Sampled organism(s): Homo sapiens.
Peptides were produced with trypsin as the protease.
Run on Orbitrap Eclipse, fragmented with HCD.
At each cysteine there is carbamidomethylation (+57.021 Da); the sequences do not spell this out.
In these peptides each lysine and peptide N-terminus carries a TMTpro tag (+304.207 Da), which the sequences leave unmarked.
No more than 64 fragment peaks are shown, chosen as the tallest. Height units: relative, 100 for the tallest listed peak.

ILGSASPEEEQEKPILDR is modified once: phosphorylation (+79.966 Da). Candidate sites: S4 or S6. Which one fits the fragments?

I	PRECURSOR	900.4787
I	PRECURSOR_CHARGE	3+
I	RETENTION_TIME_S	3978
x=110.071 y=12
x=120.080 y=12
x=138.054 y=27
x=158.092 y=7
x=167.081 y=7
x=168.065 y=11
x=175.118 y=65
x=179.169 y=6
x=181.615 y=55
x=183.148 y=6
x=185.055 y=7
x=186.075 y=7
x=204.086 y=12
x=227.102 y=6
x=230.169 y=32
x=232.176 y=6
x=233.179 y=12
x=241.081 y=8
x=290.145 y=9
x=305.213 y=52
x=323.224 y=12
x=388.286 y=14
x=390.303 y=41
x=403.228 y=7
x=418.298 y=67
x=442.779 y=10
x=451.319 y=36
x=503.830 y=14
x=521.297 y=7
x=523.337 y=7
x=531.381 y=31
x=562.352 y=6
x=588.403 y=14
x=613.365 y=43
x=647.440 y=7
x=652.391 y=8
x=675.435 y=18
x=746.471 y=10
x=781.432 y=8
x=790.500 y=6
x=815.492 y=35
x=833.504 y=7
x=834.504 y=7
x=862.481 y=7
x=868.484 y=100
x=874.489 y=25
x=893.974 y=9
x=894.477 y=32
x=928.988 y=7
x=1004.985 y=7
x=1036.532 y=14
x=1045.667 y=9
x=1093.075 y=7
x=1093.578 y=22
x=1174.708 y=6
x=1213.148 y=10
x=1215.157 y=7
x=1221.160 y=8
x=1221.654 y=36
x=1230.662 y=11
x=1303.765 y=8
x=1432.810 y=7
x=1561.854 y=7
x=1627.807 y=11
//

b4+ at 675.435 and b5+ at 746.471: consistent with S6, not with S4. The modification resides on S6; written in full, ILGSAS(+79.97)PEEEQEKPILDR.

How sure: 0.99
Fragment ions: b1+ (418.298), y1+ (175.118), tag ion (305.213), y5+ (613.365), a1+ (390.303), b6-H3PO4+ (815.492), precursor-H2O+++ (894.477), b2+ (531.381), b4+ (675.435), b3+ (588.403), b5+ (746.471), y12++ (893.974), y2+ (290.145), y6+ (1045.667), y3+ (403.228), a4+ (647.440), y6++ (523.337), y1-NH3+ (158.092), y7+ (1174.708)